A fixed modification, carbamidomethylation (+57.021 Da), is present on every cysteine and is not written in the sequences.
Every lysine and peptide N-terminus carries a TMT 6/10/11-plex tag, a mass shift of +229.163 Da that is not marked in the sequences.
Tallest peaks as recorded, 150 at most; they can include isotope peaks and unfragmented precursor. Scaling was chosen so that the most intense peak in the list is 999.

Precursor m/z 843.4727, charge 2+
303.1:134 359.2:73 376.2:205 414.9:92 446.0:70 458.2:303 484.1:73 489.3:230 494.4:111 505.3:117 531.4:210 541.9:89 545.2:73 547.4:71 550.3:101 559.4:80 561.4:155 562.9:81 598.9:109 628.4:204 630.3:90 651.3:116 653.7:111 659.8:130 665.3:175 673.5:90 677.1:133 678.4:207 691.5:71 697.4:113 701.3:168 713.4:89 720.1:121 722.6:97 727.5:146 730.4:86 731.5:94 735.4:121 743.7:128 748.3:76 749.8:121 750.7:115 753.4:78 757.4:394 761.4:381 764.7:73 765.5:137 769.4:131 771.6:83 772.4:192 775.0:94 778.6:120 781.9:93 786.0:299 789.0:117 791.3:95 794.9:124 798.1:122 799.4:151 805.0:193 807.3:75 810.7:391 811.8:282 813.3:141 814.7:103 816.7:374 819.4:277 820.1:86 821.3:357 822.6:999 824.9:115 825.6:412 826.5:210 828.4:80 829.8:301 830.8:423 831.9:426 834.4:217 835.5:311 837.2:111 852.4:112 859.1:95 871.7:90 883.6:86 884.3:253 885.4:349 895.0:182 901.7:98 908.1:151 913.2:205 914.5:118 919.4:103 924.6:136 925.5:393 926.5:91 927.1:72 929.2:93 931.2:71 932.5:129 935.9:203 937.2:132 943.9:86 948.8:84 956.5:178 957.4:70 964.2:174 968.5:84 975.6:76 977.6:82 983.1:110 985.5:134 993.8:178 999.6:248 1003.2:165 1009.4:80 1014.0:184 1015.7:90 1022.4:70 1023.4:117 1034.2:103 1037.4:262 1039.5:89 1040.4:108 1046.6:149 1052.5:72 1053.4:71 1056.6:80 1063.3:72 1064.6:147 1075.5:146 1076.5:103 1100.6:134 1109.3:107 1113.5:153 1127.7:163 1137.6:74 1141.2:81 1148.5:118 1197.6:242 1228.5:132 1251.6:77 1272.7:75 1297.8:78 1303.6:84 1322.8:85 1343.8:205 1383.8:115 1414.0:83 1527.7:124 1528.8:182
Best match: LSEAAALAGLQEQR
P(correct): 0.90
Elemental formula: C69[13C]4H125N20[15N]O24; Calculated mass: 1684.9311 Da; Precursor error: -0.1 ppm; Matched intensity: 13%; From protein: ATP-dependent RNA helicase DHX58 (DHX58, Q96C10); Order not shown by the fragments: S2-E3, G9-E12, Q13-R14
What each peak is:
- y2, 303.1
- y8(2+), 458.2
- a3, 531.4
- b3, 559.4
- b4, 630.3
- y5 or a5, 673.5
- b5, 701.3
- y6, 730.4
- b6, 772.4
- parent-H2O(2+), 834.4
- b7, 885.4
- y8, 914.5
- b8, 956.5
- b8+i, 957.4
- y9, 985.5
- y10, 1056.6
- y11, 1127.7
- y13, 1343.8
- b12, 1383.8

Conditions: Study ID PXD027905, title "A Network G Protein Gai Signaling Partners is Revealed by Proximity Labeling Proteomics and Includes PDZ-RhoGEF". The analysed material came from Homo sapiens. Proteins were proteolysed with trypsin. The spectra come from Orbitrap Fusion, and fragmentation was by CID. Low-resolution MS/MS; allow 0.5 m/z on fragment masses.